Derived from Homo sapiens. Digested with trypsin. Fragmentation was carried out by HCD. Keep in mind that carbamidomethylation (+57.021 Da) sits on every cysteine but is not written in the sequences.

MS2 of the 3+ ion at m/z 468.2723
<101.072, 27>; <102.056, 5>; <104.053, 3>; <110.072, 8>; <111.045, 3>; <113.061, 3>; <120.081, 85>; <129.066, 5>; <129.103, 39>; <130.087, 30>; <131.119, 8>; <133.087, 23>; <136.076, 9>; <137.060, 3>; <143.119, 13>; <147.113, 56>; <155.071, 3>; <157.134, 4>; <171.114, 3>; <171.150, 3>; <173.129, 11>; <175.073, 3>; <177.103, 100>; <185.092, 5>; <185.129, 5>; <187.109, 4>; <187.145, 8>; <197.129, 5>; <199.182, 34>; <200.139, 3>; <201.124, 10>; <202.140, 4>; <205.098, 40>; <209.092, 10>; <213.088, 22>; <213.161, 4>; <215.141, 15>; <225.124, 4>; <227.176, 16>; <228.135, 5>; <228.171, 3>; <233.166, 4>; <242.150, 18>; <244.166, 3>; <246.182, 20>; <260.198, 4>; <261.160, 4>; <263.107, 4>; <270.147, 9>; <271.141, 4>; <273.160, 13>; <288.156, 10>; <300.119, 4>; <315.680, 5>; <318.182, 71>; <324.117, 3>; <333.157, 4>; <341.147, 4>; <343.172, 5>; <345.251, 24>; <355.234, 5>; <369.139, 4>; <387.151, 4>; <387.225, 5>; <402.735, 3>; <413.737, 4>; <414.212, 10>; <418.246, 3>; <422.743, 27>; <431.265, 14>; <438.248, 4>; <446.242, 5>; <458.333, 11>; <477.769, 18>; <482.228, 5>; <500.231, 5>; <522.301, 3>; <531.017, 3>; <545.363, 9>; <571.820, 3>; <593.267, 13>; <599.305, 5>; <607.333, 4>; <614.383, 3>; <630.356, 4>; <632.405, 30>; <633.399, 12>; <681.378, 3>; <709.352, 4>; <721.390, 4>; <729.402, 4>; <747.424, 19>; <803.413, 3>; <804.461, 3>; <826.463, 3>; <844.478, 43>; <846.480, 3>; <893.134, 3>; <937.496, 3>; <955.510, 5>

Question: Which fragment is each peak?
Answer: 147.11 y1 +K, 246.18 y2 +V, 345.25 y3 +V, 173.13 y3^2+, 458.33 y4 +I, 545.36 y5 +S, 632.41 y6 +S, 747.42 y7 +D, 844.48 y8 +P, 422.74 y8^2+, 205.10 b2 +GF, 318.18 b3 +I, 431.27 b4 +I, 129.10 y1-18, 130.09 y1-17, 228.17 y2-18, 614.38 y6-18, 826.46 y8-18, 413.74 y8-18^2+, 955.51 y9-17, 477.77 y9-18^2+, 177.10 a2, 175.07 int SS, 185.09 int PD-28, 199.18 int II-28, 201.12 int SI, 213.09 int PD, 213.16 int IV, 227.18 int II, 233.17 int FI-28, 242.15 int IQ, 261.16 int FI, 270.15 int SSI-18, 288.16 int SSI, 300.12 int PDS, 341.15 int QPD, 355.23 int IIQ, 387.15 int PDSS, 387.23 int SSIV, 599.31 int PDSSIV, 101.07 imm Q, 120.08 imm F

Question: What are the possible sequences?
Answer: GFIIQPDSSIVVK
Chance of being right: 99%

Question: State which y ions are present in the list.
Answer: y1, y2, y3, y4, y5, y6, y7 and y8.